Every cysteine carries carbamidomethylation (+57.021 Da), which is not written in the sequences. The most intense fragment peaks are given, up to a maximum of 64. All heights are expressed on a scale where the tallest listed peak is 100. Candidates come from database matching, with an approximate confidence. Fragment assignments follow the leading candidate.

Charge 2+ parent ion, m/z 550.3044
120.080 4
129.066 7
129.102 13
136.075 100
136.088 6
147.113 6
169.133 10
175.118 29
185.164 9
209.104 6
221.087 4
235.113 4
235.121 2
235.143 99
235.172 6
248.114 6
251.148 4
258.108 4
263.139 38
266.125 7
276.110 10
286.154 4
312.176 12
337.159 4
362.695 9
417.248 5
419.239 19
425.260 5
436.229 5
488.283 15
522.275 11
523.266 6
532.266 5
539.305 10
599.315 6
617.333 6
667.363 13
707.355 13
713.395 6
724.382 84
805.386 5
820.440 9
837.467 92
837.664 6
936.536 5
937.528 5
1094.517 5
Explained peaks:
175.118,y1+ +R
312.176,y2+ +H
425.260,y3+ +L
539.305,y4+ +N
667.363,y5+ +Q
724.382,y6+ +G
362.695,y6++
837.467,y7+ +I
419.239,y7++
936.536,y8+ +V
263.139,b2+ +YV
522.275,y4-NH3+
707.355,y6-NH3+
820.440,y7-NH3+
235.143,a2+
251.148,int(LH)
136.075,imm. Y
Candidate peptides:
1. YVIGQNLHR 0.99
Error: +0.7 ppm; Share of listed intensity explained: 75%; Backbone bonds with an ion: 8 of 8; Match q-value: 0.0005; Neutral mass: 1098.594 Da; Residues the ladder does not order: none

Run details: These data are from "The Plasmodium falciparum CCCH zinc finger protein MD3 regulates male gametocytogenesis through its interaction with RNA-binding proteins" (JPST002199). The sample: organism: Plasmodium falciparum. The enzyme used for digestion was trypsin. Spectra were acquired by HCD fragmentation.